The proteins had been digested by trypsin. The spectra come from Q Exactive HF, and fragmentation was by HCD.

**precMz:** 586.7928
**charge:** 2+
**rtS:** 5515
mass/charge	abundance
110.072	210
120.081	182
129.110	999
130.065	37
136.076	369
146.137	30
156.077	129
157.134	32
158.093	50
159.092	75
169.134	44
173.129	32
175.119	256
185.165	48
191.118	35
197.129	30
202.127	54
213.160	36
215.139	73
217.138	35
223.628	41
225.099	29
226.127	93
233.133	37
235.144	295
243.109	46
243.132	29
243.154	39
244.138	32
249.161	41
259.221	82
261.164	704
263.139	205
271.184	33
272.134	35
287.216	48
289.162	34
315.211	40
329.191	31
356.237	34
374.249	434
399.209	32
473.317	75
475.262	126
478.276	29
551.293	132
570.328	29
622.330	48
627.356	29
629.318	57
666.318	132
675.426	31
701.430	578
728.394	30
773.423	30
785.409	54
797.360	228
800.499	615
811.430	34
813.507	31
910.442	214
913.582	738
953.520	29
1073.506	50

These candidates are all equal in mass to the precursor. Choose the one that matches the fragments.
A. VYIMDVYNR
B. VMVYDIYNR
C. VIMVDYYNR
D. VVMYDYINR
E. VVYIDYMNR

A. Matched b and y ion counts: 8 for A, 3 for B, 4 for C, 3 for D and 3 for E.

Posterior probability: 99%
Peak labels: 136.076 (imm Y), 235.144 (a2), 175.119 (y1), 797.360 (y6), 910.442 (y7), 263.139 (b2), 666.318 (y5), 551.293 (y4), 1073.506 (y8), 158.093 (y1-17), 272.134 (y2-17), 289.162 (y2)